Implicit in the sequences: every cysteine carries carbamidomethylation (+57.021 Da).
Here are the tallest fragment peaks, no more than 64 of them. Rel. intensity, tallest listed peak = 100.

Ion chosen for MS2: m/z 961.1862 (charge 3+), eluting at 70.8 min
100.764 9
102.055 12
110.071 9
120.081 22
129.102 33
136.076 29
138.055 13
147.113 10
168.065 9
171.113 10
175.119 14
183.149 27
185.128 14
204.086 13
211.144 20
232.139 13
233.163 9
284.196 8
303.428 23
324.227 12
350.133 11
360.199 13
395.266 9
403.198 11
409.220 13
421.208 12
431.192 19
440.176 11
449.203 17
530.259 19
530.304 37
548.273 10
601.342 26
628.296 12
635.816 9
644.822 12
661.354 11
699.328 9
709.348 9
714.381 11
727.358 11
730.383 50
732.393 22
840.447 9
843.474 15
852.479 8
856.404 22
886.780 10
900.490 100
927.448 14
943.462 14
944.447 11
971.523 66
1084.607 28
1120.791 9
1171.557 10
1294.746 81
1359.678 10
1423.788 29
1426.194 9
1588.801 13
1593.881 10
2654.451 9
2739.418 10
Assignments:
900.490: y9
1294.746: y13
971.523: y10
730.383: y7
530.304: y5
136.076: imm Y
1423.788: y14
1084.607: y11
183.149: internal PL-CO
601.342: y6
732.393: b7
211.144: internal PL
431.192: b4-H2O
530.259: b5-H2O
449.203: b4
843.474: y8
175.119: y1
185.128: internal LA
232.139: y2
360.199: y3
102.055: a1
421.208: a4
324.227: internal PLL
714.381: b7-H2O
661.354: b6
350.133: b3
1171.557: b12-H2O
1593.881: y16
1359.678: b14
548.273: b5
171.113: internal VA
395.266: internal PLLA
284.196: internal VLA
Likeliest peptide: EYGVVLAPDGSTVAVEPLLAGLEAGLQGR, 99%
Modifications: none; Chemical formula: C128H209N33O42; Error: +4.7 ppm; Backbone bonds with an ion: 19 of 28; Source protein: N-acetylmuramoyl-L-alanine amidase (PGLYRP2, Q96PD5); Position in protein: 107-135; Taxon: Homo sapiens; Measured neutral mass: 2880.537 Da

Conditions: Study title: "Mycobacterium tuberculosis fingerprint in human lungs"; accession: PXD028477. Species listed for the study: Homo sapiens and Mycobacterium tuberculosis H37Rv. Sample details: material: exhaled breath condensate; extract: total protein, trypsin digest. Digestion enzyme: trypsin. Instrument: Q Exactive HF-X.